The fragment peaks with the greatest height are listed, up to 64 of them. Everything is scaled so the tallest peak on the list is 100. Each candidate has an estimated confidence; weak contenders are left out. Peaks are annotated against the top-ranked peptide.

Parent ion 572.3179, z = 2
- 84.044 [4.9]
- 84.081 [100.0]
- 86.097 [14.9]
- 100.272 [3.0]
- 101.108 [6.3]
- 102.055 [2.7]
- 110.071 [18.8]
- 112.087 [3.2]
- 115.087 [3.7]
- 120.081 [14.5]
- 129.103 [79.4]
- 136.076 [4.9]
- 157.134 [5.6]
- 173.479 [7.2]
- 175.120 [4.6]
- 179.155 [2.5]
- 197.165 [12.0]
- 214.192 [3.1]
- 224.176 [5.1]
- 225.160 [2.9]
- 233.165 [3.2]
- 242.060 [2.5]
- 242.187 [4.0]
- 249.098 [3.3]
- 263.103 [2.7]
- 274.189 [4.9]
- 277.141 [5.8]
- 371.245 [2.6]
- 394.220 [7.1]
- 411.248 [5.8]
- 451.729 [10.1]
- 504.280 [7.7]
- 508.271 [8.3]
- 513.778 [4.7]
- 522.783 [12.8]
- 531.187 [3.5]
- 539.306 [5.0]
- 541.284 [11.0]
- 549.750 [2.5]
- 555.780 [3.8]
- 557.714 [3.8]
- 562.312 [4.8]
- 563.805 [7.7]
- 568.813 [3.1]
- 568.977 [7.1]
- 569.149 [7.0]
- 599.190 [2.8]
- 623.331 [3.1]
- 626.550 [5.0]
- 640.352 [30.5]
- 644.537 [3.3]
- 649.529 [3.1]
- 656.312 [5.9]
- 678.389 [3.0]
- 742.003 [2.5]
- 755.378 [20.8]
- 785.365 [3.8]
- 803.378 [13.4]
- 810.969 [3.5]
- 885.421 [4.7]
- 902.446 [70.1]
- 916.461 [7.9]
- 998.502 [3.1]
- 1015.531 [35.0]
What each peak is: 84.044 -> immonium Q-NH3, 84.081 -> immonium K-NH3, 86.097 -> immonium L/I, 101.108 -> a1, 110.071 -> immonium H, 112.087 -> immonium R-NH3, 120.081 -> immonium F, 214.192 -> a2, 224.176 -> b2-H2O, 225.160 -> b2-NH3, 242.187 -> b2, 263.103 -> internal FD, 274.189 -> y2, 371.245 -> b3-H2O, 394.220 -> y3-NH3, 411.248 -> y3, 451.729 -> y7^2, 504.280 -> b4, 508.271 -> y8^2, 513.778 -> b8^2, 539.306 -> y4, 563.805 -> p-NH3^2, 623.331 -> y5-NH3, 640.352 -> y5, 755.378 -> y6, 885.421 -> y7-NH3, 902.446 -> y7, 998.502 -> y8-NH3, 1015.531 -> y8
Peptide: KLFDTQHRV 99%
PTMs: none | Bond coverage: 8 of 8 | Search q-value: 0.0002 | Order not fixed by the main ion series: none

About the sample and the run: Material from Homo sapiens was analysed. Recorded for this sample: run type: fraction series; strain: SK-N-MC expressing HLA-A*02:01; material: cells; health: Ewing sarcoma; treatment: interferon gamma; dose: 100 IU/mL; time: 24 h; extract: HLA class I peptides (bb7.2 immunoprecipitation); fraction: 5. No protease step here; the peptides were measured undigested. Tandem mass spectra were obtained on Orbitrap Fusion by means of HCD fragmentation.